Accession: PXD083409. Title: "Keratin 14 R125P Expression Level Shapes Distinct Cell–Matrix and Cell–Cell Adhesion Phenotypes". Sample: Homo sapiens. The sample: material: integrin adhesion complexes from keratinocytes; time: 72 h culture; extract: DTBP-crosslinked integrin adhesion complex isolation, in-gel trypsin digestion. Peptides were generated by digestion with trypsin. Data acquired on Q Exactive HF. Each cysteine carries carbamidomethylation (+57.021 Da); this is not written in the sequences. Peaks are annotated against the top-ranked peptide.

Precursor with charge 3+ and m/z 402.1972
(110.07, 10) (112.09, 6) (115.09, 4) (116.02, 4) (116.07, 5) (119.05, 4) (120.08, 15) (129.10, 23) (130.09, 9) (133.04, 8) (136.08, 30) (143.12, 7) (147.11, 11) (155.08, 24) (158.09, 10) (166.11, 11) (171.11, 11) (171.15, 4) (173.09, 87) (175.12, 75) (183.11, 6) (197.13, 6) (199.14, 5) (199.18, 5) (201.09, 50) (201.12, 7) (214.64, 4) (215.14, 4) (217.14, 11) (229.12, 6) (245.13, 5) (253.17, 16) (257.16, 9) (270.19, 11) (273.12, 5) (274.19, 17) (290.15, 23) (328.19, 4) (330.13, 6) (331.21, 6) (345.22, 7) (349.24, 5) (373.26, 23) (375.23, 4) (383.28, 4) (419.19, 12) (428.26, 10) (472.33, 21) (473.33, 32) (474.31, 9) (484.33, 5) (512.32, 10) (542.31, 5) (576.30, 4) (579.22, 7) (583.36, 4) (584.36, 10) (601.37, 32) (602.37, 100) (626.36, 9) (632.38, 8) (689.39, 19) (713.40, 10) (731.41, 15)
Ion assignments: 175.12 is y1 +R | 290.15 is y2 +D | 419.19 is y3 +E | 579.22 is y4 +C | 270.19 is b2 +LR | 383.28 is b3 +L | 512.32 is b4 +E | 626.36 is b5 +N | 158.09 is y1-NH3 | 273.12 is y2-NH3 | 253.17 is b2-NH3 | 484.33 is a4 | 112.09 is R-NH3 immonium | 133.04 is C(cam) immonium
Putative IDs:
#1 LRLENCEDR | very strong
Calculated mass: 1203.5666 Da
Explained intensity: 22%
Cleavages seen: 7 of 8
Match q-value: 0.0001
Source protein: Dystonin (DST, Q03001)
Protein positions: 1077-1085
Taxon: Homo sapiens
Residues the ladder does not order: L1-R2